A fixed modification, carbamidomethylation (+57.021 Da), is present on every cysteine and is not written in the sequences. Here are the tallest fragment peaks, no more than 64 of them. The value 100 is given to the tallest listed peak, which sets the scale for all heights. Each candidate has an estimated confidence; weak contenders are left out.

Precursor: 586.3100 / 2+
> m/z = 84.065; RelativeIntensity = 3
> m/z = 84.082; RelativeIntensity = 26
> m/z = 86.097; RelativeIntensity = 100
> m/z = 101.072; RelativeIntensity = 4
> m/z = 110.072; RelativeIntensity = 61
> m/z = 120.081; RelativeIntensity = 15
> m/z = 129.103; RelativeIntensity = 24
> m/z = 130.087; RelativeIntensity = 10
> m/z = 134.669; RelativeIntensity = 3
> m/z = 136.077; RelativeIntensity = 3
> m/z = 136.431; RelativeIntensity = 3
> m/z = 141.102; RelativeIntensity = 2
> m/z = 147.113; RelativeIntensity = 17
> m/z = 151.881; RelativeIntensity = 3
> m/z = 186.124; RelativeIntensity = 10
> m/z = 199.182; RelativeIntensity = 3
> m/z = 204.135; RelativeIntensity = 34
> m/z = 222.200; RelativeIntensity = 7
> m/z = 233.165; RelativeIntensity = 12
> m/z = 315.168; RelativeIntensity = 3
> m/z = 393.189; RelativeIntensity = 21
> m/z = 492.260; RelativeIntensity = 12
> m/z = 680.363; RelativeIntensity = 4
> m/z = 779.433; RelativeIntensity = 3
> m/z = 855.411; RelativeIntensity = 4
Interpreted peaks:
m/z 147.113: y1
m/z 204.135: y2
m/z 680.363: y6
m/z 779.433: y7
m/z 393.189: b3
m/z 492.260: b4
m/z 855.411: b7
m/z 129.103: y1-H2O
m/z 130.087: y1-NH3
m/z 186.124: y2-H2O
m/z 84.082: K-NH3 immonium
m/z 86.097: L/I immonium
m/z 110.072: H immonium
m/z 136.077: Y immonium
Likeliest peptide: [+27.9949]-NIHVYEAIGK (80%)
Measured neutral mass: 1170.605 Da

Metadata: The sample analysed here came from Sordaria macrospora. Proximity labeling (BioID) with a smaller miniTurboID biotin ligase was tested in the filamentous fungus Sordaria macrospora, using the STRIPAK interactor SCI1 as bait. Strains expressing SCI1-TurboID, SCI1-miniTurboID (complementing a sci1 deletion) or free TurboID (control) were grown in three biological replicates, and biotinylated proteins were enriched and identified by label-free LC-MS. Sample conditions: material: mycelium, biotin affinity-enriched proteins; medium: Biomalt maize medium. The protease here was trypsin. The mass spectrometer used for acquisition was Q Exactive HF. Processing: isotope clusters collapsed and converted to charge 1; other peaks left as measured.